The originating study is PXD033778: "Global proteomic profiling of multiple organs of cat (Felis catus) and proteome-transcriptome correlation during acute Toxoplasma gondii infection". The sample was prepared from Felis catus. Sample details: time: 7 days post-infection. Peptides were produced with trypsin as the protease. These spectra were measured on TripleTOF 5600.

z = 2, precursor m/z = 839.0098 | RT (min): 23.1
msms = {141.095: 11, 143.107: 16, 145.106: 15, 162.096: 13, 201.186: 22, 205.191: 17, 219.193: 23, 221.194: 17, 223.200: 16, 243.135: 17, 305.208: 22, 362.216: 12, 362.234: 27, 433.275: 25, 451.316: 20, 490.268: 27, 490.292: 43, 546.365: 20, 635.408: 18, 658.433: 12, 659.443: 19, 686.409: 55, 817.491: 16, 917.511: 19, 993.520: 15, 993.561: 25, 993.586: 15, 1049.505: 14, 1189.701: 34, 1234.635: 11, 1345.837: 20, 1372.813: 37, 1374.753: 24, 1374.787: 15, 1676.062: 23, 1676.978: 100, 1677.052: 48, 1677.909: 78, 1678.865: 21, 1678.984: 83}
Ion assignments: 362.234: b1; 433.275: b2; 546.365: b3; 451.316: y1; 659.443: b4; 993.586: b8-H2O
Putative peptide: [+304.2054]-GAILTGPPGTGK[+304.2054] - probable, 90%
Formula: C61[13C]14H129N19[15N]2O21
Precursor error: -1.9 ppm
Matched intensity: 12%
Cleavages seen: 5 of 11
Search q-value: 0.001
Protein: AAA+ ATPase domain-containing protein (AFG3L2, A0ABI7W9F3)
Residues: 344-355